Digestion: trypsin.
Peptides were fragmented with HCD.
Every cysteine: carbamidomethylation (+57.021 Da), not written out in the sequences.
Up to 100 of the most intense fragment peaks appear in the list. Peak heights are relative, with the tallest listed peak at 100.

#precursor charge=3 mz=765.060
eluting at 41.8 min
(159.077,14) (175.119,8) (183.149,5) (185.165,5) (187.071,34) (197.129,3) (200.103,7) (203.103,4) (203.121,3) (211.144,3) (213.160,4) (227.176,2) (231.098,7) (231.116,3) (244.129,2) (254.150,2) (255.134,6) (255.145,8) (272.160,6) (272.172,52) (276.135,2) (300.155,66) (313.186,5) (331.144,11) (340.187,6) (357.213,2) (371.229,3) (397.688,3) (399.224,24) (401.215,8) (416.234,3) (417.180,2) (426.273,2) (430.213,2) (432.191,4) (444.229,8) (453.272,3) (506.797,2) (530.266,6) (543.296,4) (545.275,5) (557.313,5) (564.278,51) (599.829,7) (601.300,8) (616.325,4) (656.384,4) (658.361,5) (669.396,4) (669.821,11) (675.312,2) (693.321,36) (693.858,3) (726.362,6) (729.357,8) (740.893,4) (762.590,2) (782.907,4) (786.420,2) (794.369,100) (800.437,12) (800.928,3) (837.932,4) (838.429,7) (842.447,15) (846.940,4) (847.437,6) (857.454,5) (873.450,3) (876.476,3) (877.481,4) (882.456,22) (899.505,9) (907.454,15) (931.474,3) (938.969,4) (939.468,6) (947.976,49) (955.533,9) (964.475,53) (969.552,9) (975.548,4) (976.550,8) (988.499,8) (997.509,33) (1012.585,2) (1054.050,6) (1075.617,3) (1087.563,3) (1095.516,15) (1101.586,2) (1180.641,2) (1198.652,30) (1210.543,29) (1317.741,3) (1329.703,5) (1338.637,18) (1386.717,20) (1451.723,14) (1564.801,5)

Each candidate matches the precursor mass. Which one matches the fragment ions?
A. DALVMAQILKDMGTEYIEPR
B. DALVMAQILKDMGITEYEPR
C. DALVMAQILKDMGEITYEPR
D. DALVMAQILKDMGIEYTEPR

B
How many b and y ions match? 31 for A, 36 for B, 32 for C and 33 for D.

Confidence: 99%
Peaks accounted for:
ion	m/z
a2	159.077
y1	175.119
internal LV-CO	185.165
b2	187.071
internal AQ	200.103
internal TE-CO	203.103
internal VM-CO	203.121
internal LV	213.160
internal IL	227.176
internal TE	231.098
internal VM	231.116
internal KD	244.129
y2-NH3	255.145
a3	272.160
y2	272.172
b3	300.155
internal AQI	313.186
internal MAQ	331.144
internal LKD	357.213
a4	371.229
y6 2+	397.688
b4	399.224
y3	401.215
internal DMGI	417.180
internal AQIL	426.273
internal VMAQ	430.213
internal KDMG	432.191
internal MAQI	444.229
b5	530.266
y4	564.278
b11 2+	599.829
b6	601.300
y11 2+	669.821
y5-H2O	675.312
y5	693.321
b13 2+	693.858
y12 2+	726.362
b7	729.357
y13 2+	782.907
y6	794.369
b15 2+	800.928
y14-H2O 2+	837.932
y14-NH3 2+	838.429
b8	842.447
y14 2+	846.940
y14 2+ M+1	847.437
y15-H2O 2+	873.450
y15 2+	882.456
y7	907.454
y16-H2O 2+	938.969
y16-NH3 2+	939.468
y16 2+	947.976
b9	955.533
y8	964.475
y17-H2O 2+	988.499
y17 2+	997.509
y18 2+	1054.050
y9	1095.516
b11-H2O	1180.641
b11	1198.652
y10	1210.543
b12	1329.703
y11	1338.637
b13	1386.717
y12	1451.723
y13	1564.801